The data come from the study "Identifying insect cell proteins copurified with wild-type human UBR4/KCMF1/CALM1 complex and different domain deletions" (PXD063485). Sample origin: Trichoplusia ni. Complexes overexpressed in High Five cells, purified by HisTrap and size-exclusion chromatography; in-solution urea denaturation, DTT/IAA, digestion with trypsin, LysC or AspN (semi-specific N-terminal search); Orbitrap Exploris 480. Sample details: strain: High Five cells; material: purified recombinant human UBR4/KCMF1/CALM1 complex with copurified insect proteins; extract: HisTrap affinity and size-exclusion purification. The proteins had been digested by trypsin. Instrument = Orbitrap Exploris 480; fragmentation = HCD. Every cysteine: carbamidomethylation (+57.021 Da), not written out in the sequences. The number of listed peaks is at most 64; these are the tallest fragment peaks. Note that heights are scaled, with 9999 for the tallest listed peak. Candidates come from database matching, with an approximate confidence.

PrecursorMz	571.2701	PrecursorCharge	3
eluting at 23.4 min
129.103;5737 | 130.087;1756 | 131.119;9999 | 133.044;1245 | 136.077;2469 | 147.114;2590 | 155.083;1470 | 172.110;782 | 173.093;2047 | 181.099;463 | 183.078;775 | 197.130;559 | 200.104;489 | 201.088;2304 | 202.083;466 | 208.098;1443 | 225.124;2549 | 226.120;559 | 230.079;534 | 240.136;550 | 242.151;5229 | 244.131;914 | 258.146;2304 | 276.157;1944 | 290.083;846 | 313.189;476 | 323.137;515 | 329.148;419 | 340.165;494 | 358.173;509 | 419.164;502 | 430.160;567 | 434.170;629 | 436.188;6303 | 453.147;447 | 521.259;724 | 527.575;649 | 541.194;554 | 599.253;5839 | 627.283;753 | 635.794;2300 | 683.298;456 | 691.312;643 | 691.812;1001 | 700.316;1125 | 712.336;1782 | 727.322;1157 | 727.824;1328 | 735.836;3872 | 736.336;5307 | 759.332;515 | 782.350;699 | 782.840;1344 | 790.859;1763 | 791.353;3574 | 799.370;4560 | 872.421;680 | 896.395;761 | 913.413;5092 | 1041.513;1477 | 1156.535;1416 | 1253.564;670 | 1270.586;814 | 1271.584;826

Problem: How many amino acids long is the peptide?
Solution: 14 residues.

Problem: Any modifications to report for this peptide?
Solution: Nope.

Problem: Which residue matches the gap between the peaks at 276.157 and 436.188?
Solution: The peaks are 160.031 apart, matching cysteine (C) with carbamidomethylation with residue mass 160.031.

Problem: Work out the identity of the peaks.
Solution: y1 = 147.114, y2 = 276.157, y3 = 436.188, y4 = 599.253, y5 = 712.336, y6 = 799.370, y7 = 913.413, y8 = 1041.513, y8²⁺ = 521.259, y9 = 1156.535, y10 = 1270.586, y10²⁺ = 635.794, y11²⁺ = 700.316, y12²⁺ = 735.836, b2 = 242.151, b3 = 313.189, y1-H2O = 129.103, y1-NH3 = 130.087, y2-H2O = 258.146, y3-NH3 = 419.164, y6-NH3 = 782.350, y7-NH3 = 896.395, y10-NH3 = 1253.564, y10-NH3²⁺ = 627.283, y11-H2O²⁺ = 691.312, y12-NH3²⁺ = 727.322, y13-H2O²⁺ = 790.859, y13-NH3²⁺ = 791.353, b2-NH3 = 225.124, int. QA-CO = 172.110, int. AE-CO = 173.093, int. AE-H2O = 183.078, int. QA = 200.104, int. AE = 201.088, int. NS = 202.083, int. ND = 230.079, int. DK = 244.131, int. CE = 290.083, int. QAE = 329.148, int. NDK = 358.173, int. AEND = 430.160, int. YCE = 453.147, imm. C(cam) = 133.044, imm. Y = 136.077, y11-H2O²⁺ M+1 = 691.812, y12-NH3²⁺ M+1 = 727.824, y12²⁺ M+1 = 736.336, y10 M+1 = 1271.584

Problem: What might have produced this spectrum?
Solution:
- LQAENDKNSLYCEK (high)